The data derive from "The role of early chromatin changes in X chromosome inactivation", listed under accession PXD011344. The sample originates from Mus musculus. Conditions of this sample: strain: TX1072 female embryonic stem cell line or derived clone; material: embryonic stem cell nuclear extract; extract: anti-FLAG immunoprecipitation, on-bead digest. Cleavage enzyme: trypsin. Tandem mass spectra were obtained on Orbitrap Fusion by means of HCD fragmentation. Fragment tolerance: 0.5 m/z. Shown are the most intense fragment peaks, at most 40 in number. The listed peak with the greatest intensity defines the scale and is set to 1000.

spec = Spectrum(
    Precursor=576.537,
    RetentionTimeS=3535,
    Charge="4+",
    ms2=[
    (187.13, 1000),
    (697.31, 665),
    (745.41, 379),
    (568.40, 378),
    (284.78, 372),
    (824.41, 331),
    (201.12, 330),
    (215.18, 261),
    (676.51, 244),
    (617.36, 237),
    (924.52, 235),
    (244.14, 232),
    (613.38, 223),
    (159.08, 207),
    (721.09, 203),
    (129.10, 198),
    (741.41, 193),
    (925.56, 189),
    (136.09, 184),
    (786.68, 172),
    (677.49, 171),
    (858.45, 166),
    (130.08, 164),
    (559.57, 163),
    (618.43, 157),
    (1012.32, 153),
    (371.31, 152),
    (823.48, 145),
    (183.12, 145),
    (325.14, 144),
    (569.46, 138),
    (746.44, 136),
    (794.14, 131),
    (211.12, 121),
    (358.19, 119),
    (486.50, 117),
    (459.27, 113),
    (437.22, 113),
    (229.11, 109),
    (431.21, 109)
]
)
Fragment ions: 136.09 -> imm(Y), 159.08 -> imm(W), 187.13 -> a2, 215.18 -> b2, 431.21 -> y3, 486.50 -> y8++, 617.36 -> y5, 697.31 -> y16+++, 745.41 -> y6, 746.44 -> y6 13C, 794.14 -> y12++, 858.45 -> y7
Rank 1: TLMENQHWYELIQDAQKR (90%)
Elemental formula: C101H155N29O31S; Theoretical neutral mass: 2302.1165 Da; Share of listed intensity explained: 40%; Bond coverage: 7 of 17; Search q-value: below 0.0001; From protein: Probable helicase senataxin (Setx, A2AKX3); Observed mass: 2302.119 Da